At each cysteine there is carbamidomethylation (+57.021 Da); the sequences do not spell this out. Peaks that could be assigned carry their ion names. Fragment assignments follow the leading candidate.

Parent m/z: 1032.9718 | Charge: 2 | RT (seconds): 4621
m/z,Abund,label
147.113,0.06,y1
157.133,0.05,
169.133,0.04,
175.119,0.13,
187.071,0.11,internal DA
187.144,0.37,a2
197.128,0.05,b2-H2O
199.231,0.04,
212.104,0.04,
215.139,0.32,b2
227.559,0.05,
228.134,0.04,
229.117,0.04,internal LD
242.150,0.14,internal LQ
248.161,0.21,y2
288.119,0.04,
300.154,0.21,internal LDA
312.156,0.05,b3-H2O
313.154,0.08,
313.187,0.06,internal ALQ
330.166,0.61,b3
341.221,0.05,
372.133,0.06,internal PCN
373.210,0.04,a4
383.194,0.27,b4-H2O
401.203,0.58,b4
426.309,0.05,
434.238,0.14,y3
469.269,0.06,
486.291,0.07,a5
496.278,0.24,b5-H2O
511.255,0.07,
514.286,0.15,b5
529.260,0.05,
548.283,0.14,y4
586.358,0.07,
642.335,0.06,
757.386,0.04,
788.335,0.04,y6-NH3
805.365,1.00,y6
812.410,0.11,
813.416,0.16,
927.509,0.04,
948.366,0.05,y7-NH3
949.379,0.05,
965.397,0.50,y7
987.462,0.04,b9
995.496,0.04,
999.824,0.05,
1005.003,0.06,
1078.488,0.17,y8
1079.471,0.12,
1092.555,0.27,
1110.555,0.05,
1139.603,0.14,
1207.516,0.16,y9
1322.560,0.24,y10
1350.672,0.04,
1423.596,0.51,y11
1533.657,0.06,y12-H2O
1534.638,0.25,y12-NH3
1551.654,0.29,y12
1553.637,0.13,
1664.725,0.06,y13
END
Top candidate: TLDALQTDELCPCNWTK
P(correct): 0.99
Modified residues: only the fixed ones; Calculated monoisotopic mass: 2063.9292 Da; Intensity explained: 77%; Source protein: Alkyl hydroperoxide reductase C (ahpC, Q1DC07); Taxon: Myxococcus xanthus

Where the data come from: Origin (species): Myxococcus xanthus DK 1622. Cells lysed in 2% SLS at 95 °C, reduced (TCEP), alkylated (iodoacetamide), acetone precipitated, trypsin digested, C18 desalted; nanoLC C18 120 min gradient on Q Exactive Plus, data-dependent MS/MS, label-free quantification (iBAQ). The sample: strain: DK1622 derivative. Cleavage enzyme: trypsin.